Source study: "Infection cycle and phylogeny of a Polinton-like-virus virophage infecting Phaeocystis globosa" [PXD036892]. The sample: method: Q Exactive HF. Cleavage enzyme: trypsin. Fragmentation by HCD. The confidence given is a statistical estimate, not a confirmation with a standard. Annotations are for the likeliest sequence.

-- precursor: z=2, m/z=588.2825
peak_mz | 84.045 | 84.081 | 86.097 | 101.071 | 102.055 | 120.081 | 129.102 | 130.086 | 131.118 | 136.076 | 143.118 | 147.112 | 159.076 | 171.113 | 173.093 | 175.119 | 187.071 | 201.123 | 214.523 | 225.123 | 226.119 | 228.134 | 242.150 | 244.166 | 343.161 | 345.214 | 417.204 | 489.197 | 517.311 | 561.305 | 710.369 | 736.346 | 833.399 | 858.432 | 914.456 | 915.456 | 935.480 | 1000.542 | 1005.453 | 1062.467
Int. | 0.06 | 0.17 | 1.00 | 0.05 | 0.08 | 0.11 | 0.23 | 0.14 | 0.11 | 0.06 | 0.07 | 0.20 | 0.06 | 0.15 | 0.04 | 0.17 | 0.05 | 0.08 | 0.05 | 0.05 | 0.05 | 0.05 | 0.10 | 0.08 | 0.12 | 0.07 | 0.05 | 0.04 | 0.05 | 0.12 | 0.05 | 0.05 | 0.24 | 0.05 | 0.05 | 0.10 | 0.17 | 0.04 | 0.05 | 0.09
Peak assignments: 147.112 -> y1 +K, 244.166 -> y2 +P, 345.214 -> y3 +T, 736.346 -> y6 +FED, 833.399 -> y7 +P, 417.204 -> y7++, 1005.453 -> y9 +GD, 1062.467 -> y10 +G, 171.113 -> b2 +LG, 228.134 -> b3 +G, 343.161 -> b4 +D, 129.102 -> y1-H2O, 130.086 -> y1-NH3, 143.118 -> a2, 489.197 -> int DPFE, 84.045 -> immonium E-H2O, 84.081 -> immonium K-NH3, 86.097 -> immonium L/I, 102.055 -> immonium E, 120.081 -> immonium F
Best match: LGGDPFEDTPK
Posterior probability: 0.99
Other candidates: none
PTMs: none
Elemental formula: C52H78N12O19
Error: -0.1 ppm
Share of listed intensity explained: 67%
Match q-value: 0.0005
Protein: Uncharacterized protein (PANT1444_LOCUS12548, A0A7S0ESG6)
Residues: 27-37
Observed mass: 1174.550 Da
Residues the ladder does not order: F6-D8